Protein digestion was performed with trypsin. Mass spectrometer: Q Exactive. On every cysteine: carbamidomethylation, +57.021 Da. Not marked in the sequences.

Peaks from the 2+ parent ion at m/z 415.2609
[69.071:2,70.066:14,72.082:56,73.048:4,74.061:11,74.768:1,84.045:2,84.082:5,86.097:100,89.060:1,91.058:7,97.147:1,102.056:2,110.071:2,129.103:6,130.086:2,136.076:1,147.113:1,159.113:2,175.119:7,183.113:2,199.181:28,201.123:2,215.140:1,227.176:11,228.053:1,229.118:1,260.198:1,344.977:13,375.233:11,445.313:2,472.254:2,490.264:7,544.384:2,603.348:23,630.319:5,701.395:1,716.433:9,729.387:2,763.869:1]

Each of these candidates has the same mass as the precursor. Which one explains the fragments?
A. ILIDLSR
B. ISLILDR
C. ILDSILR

A (ILIDLSR). b and y ions matched in the spectrum: 6 for A, 3 for B and 4 for C.

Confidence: 95%
Explained peaks: [(86.097, "immonium L/I"), (199.181, "a2"), (603.348, "y5"), (227.176, "b2"), (375.233, "y3"), (716.433, "y6"), (175.119, "y1"), (490.264, "y4"), (201.123, "internal LS"), (183.113, "internal LS-H2O"), (472.254, "y4-H2O"), (229.118, "internal ID")]